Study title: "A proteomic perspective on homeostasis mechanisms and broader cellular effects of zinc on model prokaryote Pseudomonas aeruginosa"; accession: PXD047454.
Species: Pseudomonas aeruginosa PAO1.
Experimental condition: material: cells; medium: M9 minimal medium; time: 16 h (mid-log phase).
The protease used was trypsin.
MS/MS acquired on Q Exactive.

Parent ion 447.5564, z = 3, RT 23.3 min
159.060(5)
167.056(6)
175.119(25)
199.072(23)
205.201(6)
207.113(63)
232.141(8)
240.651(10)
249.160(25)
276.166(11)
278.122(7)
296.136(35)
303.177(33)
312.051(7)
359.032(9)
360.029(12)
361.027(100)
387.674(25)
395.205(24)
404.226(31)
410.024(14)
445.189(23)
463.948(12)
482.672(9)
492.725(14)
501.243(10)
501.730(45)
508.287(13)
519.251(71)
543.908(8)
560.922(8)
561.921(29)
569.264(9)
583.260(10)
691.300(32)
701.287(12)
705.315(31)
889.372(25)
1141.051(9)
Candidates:
1) ASHVLQGEDQTR: 0.99
Chemical formula: C54H89N19O21
Cleavages seen: 8 of 11
Source protein: Bifunctional protein PutA (putA, Q9I5F6)
Protein positions: 4-15
Observed mass: 1339.647 Da
Order taken from the database: A1-H3, G7-E8
Matched peaks: y4 = 519.25, b3 = 296.14, y3 = 404.23, y6 = 705.32, y1 = 175.12, b4 = 395.21, b5 = 508.29, y2 = 276.17, y4-H2O = 501.24, b3-H2O = 278.12